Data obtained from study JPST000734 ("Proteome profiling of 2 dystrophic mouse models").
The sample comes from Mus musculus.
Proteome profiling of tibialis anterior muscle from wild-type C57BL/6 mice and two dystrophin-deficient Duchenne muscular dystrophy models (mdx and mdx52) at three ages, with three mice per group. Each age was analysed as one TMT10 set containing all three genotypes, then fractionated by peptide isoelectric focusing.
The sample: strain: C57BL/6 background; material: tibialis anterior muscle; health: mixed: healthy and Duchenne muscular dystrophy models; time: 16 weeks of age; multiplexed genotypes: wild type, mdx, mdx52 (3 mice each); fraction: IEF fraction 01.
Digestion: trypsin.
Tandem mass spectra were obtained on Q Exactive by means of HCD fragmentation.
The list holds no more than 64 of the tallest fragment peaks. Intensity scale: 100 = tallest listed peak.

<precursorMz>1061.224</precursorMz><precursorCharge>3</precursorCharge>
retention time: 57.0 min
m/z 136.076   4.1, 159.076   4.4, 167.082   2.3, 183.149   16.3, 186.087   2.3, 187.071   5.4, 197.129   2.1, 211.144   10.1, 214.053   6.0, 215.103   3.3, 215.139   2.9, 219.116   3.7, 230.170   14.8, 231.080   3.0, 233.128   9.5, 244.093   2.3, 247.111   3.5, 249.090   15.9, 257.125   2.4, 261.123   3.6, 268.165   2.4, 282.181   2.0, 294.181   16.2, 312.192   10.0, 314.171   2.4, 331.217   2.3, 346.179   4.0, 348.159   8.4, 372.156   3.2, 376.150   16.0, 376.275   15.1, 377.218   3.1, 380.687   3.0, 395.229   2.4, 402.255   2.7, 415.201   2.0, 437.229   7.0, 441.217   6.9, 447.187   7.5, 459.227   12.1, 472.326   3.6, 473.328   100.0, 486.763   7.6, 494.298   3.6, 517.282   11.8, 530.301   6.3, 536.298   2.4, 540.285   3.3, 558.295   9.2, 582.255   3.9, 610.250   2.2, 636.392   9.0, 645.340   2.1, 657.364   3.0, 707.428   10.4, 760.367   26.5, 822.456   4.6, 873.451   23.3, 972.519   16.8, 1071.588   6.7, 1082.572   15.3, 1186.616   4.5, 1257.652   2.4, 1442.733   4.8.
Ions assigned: 376.275 is y1 | 473.328 is y2 | 636.392 is y3 | 707.428 is y4 | 822.456 is y5 | 1082.572 is y7 | 331.217 is b1 | 402.255 is b2 | 517.282 is b3 | 645.340 is b4 | 760.367 is b5 | 873.451 is b6 | 972.519 is b7 | 1071.588 is b8 | 1186.616 is b9 | 1257.652 is b10 | 1442.733 is b12 | 159.076 is int(AD-CO) | 183.149 is int(PL-CO) | 186.087 is int(GQ) | 187.071 is int(AD) | 197.129 is int(VP) | 211.144 is int(PL) | 215.103 is int(VD) | 215.139 is int(LT) | 219.116 is int(M(ox)V-CO) | 231.080 is int(TM(ox)-H2O) | 233.128 is int(PY-CO) | 244.093 is int(DQ) | 247.111 is int(M(ox)V) | 249.090 is int(TM(ox)) | 257.125 is int(AGQ) | 261.123 is int(PY) | 294.181 is int(PLT-H2O) | 312.192 is int(PLT) | 314.171 is int(VVD) | 346.179 is int(M(ox)VV) | 348.159 is int(TM(ox)V) | 376.150 is int(PYD) | 447.187 is int(PYDA) | 459.227 is int(PLTM(ox)) | 558.295 is int(PLTM(ox)V) | 610.250 is int(PYDAY) | 657.364 is int(PLTM(ox)VV) | 136.076 is Y immonium | 230.170 is cleaved tag
Call: (tmt)-TADQDLVVDAGQPLTM(ox)VVPYDAYPK(tmt) isolated at M+1
Posterior probability: 90%
Modified residues: a TMT 6/10/11-plex tag on the N-terminus, oxidation on M16 and a TMT 6/10/11-plex tag on K25 | Molecular formula: C137[13C]8H228N30[15N]2O45S | Calculated mass: 3179.6466 Da | Matched intensity: 87% | Backbone bonds with an ion: 17 of 24 | Stretches of unproven order: G11-Q12, P13-V18, P19-Y20